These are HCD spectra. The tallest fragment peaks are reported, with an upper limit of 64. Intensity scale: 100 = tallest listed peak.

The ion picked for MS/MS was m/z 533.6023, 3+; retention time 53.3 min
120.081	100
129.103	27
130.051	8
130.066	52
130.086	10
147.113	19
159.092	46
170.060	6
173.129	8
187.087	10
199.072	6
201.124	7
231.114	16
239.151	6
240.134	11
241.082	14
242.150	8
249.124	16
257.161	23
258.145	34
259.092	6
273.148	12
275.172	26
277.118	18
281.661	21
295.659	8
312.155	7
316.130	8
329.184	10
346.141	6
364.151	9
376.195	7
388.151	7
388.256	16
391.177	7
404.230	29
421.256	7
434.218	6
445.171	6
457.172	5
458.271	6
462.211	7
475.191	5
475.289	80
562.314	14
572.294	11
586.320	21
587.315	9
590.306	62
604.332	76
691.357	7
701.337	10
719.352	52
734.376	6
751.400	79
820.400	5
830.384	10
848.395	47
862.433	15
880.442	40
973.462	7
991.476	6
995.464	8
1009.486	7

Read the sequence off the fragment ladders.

Precursor m/z 533.6023 at 3+ works out to 1597.785 Da neutral mass.

y ladder, read from the C-terminal end, beginning with water plus a proton (19.018):
y1 147.113: +128.095 = K
y2 275.172: +128.059 = Q
y3 388.256: +113.084 = L/I
y4 475.289: +87.033 = S
y5 604.332: +129.043 = E
y6 751.400: +147.068 = F
y7 880.442: +129.042 = E
y8 1009.486: +129.044 = E
From the last y ion to the intact peptide (MH+): 589.31 = an unassigned stretch

b ions in order from the N-terminus, measured from a proton (1.007):
b 257.161: +256.154 = a mass that would fit K + Q
b 404.230: +147.069 = F
b 590.306: +186.076 = W
b 719.352: +129.046 = E
b 848.395: +129.043 = E
b 995.464: +147.069 = F

The steps fix [gap 256.154]FWEEFESLQK, where a mass stands for residues that they leave open. Each L may be isoleucine.

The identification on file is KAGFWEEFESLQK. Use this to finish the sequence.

- KAG: calculated 256.154, observed 256.154
Peptide mass: 1597.778 Da (calculated).

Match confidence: very high
Ion assignments: 120.08 immonium F, 129.10 y1-H2O, 130.09 y1-NH3, 147.11 y1, 159.09 immonium W, 173.13 SL-CO internal, 201.12 SL internal, 239.15 b3-H2O, 240.13 b3-NH3, 241.08 EE-H2O internal, 242.15 LQ internal, 249.12 EF-CO internal, 257.16 b3, 258.15 y2-NH3, 259.09 EE internal, 275.17 y2, 277.12 EF internal, 295.66 b5++, 316.13 WE internal, 329.18 SLQ internal, 346.14 FES-H2O internal, 364.15 FES internal, 388.26 y3, 391.18 GFW internal, 404.23 b4, 445.17 WEE internal, 462.21 AGFW internal, 475.29 y4, 562.31 a5, 572.29 b5-H2O, 586.32 y5-H2O, 590.31 b5, 604.33 y5, 691.36 a6, 701.34 b6-H2O, 719.35 b6, 734.38 y6-NH3, 751.40 y6, 820.40 a7, 830.38 b7-H2O, 848.40 b7, 862.43 y7-H2O, 880.44 y7, 991.48 y8-H2O, 995.46 b8, 1009.49 y8